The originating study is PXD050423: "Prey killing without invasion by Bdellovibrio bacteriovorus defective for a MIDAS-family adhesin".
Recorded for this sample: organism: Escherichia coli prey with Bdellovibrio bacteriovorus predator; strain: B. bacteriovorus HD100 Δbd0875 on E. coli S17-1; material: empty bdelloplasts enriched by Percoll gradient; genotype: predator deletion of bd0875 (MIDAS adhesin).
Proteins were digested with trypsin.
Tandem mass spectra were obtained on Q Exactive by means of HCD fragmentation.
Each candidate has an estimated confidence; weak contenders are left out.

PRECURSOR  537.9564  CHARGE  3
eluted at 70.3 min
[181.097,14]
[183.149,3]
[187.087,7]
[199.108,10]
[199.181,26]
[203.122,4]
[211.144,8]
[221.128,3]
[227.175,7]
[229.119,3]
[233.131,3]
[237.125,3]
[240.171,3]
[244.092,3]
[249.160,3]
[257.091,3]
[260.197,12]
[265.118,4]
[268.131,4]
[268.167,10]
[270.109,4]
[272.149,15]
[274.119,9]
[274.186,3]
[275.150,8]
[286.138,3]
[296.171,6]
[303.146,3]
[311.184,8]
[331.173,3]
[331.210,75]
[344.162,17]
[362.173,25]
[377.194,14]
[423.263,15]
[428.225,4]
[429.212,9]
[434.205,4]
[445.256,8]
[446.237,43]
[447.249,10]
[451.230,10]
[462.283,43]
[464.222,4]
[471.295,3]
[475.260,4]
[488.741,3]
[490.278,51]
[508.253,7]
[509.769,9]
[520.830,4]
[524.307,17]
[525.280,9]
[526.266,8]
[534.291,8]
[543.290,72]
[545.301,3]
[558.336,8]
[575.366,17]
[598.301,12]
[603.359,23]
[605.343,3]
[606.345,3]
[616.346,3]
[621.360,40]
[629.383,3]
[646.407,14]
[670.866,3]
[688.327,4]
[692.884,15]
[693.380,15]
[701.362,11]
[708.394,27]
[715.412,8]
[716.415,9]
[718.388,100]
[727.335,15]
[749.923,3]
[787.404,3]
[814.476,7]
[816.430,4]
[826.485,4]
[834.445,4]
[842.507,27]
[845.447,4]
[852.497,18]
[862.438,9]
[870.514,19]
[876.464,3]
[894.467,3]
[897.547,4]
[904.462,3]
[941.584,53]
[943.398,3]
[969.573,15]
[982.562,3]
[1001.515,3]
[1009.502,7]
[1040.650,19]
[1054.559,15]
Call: RYGILDWSPTYLK, probability 99%
PTMs: none
Precursor error: +1.0 ppm
Intensity explained: 36%
Bond coverage: 9 of 12
Observed mass: 1610.847 Da
Termini: one end was not made by the enzyme
Order not fixed by the main ion series: R1-G3, L12-K13
Interpreted peaks: b6 718.388 | b4 490.278 | a4 462.283 | y5 621.360 | y6 708.394 | internal PTY 362.173 | b5 603.359 | internal PTY-18 344.162 | a5 575.366 | y4 524.307 | y3 423.263 | b3 377.194 | y2 260.197 | b6-17 701.362 | y5^2 311.184 | y8 1009.502 | internal SPT-18 268.131 | b2-17 303.146 | y7 894.467 | internal SPT 286.138 | y7-18 876.464 | b7 904.462